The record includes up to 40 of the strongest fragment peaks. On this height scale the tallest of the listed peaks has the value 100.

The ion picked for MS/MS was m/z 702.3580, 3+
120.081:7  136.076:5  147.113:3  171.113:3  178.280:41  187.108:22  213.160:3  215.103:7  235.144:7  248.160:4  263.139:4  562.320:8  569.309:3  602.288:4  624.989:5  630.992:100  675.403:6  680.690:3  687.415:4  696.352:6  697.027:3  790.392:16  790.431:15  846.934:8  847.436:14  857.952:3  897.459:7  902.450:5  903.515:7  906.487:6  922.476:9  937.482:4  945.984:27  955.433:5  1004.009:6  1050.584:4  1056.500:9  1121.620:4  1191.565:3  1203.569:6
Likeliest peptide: DVPTIGFLAHVDTATDFTGK (confidence 90%)
Calculated monoisotopic mass: 2104.0477 Da
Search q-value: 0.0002
Protein's organism: Bacillus subtilis
Neutral mass: 2104.052 Da
Residues the ladder does not order: D1-V2, G6-A9, H10-V11, D12-G19
Peaks accounted for: 630.99 -> y18^3, 945.98 -> y18^2, 187.11 -> a2, 790.39 -> y15^2, 847.44 -> y16^2+i, 846.93 -> y16^2, 215.10 -> b2, 897.46 -> y17^2, 120.08 -> F immonium, 696.35 -> precursor-18^3, 955.43 -> y9, 1191.57 -> y11, 147.11 -> y1

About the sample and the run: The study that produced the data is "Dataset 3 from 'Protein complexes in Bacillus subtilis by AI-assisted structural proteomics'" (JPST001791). Species of origin: Bacillus subtilis subsp. subtilis str. 168. Sample details: strain: 168; material: cells, soluble proteome; treatment: in-cell crosslinking with DSSO; extract: crosslinked peptides enriched by cation exchange and size exclusion chromatography. Digestion enzyme: trypsin. Mass spectrometer used: Orbitrap Fusion Lumos.